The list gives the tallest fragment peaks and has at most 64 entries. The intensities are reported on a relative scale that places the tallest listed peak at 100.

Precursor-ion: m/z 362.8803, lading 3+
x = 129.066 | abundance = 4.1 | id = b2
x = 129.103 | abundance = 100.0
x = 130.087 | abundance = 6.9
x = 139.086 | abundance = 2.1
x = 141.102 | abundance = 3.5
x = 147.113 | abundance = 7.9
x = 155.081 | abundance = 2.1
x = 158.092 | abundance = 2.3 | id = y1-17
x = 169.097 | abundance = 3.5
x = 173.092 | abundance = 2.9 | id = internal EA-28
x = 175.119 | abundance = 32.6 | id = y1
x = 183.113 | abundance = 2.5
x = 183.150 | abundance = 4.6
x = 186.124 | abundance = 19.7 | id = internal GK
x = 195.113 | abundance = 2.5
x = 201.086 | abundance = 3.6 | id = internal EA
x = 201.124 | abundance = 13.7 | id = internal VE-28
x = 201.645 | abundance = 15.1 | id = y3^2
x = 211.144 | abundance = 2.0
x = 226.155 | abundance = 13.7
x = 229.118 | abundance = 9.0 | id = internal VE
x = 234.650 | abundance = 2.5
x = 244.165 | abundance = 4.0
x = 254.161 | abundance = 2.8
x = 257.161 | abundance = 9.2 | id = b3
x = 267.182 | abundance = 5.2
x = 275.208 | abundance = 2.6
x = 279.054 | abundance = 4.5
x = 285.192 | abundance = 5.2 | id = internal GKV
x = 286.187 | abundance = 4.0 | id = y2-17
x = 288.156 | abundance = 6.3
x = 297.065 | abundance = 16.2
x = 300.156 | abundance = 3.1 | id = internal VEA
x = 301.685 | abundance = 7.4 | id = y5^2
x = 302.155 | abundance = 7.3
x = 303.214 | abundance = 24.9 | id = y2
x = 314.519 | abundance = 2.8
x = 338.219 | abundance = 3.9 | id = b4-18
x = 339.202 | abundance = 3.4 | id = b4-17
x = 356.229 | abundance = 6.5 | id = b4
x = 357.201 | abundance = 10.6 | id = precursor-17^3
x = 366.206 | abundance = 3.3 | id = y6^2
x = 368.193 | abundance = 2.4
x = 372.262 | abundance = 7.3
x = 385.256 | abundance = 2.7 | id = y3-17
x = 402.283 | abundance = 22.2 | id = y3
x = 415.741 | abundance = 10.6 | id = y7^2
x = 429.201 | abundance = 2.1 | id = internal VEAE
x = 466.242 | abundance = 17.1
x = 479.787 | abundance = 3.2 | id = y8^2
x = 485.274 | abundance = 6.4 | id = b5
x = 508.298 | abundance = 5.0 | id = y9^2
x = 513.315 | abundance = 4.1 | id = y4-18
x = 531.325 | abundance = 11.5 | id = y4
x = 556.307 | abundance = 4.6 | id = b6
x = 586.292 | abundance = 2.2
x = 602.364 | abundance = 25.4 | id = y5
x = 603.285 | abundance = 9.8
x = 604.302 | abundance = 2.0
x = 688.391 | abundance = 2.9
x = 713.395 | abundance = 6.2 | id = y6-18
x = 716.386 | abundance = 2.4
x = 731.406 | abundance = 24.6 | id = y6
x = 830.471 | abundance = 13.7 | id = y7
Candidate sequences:
1. AGKVEAEVKR: 0.99
Formula: C46H83N15O15
Error: -0.2 ppm
Matched intensity: 57%
Bond coverage: 9 of 9
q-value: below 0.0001
Source protein: Structural maintenance of chromosomes protein 4 (SMC4, Q9NTJ3)
Measured neutral mass: 1085.619 Da

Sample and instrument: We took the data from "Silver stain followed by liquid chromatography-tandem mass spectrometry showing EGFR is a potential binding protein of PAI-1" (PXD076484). The specimen is from Homo sapiens. Recorded for this sample: strain: Panc-1; material: pancreatic ductal adenocarcinoma cells; treatment: pull-down with bait Flag-PAI-1; extract: anti-Flag immunoprecipitate. The peptides result from digestion with trypsin. Spectra were recorded on Q Exactive Plus using HCD fragmentation.